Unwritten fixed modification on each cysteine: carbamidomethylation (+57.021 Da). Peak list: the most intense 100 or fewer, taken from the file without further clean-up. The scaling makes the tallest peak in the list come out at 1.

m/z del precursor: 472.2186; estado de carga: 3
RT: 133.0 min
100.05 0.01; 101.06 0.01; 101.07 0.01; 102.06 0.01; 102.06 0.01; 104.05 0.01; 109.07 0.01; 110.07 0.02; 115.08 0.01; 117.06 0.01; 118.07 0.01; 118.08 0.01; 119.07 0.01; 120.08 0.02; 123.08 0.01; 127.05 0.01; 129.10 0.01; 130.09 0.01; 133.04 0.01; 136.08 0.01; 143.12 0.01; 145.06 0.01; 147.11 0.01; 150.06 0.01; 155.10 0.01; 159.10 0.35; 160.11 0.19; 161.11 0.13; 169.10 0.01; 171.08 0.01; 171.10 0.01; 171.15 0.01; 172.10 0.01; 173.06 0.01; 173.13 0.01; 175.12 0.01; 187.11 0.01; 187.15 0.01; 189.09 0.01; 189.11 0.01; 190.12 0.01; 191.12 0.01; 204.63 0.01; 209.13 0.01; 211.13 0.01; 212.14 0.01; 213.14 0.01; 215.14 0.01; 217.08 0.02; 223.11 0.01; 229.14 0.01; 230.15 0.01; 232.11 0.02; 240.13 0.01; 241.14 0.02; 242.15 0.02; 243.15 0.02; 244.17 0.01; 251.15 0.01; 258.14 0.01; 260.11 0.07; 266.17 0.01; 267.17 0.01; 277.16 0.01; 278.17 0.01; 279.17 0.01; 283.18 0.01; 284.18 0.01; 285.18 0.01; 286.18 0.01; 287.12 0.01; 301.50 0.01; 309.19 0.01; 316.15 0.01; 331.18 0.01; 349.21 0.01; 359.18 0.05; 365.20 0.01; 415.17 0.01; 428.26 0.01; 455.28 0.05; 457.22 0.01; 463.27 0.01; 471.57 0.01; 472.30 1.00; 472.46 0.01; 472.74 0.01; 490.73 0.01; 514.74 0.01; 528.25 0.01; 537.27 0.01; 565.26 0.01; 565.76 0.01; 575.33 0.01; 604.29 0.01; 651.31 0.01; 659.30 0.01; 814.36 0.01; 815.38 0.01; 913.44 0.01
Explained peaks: y1 +M (150.06), y2 +H (287.12), y4 +HI (537.27), y5 +N (651.31), y6 +Y (814.36), y7 +V (913.44), y7++ (457.22), y8++ +D (514.74), y9++ +T (565.26), b2 +DG (173.06), a2 (145.06), a3 (258.14), imm(M) (104.05), imm(H) (110.07), imm(Y) (136.08), y9++ iso1 (565.76)
Top candidate: DGLTDVYNHIHM, highly likely, 90%
PTMs: none; Chemical formula: C61H91N17O20S; Calculated monoisotopic mass: 1413.6347 Da; Error: -0.5 ppm; Bond coverage: 9 of 11; Protein: acetyl-CoA C-acetyltransferase (ACAT1, A0A8V0XE68); Protein positions: 176-187; Organism: Gallus gallus; Neutral mass: 1413.634 Da

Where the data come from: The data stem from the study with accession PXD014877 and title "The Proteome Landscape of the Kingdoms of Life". enzyme=trypsin. Peptides were fragmented with HCD and the spectra were recorded on Q Exactive.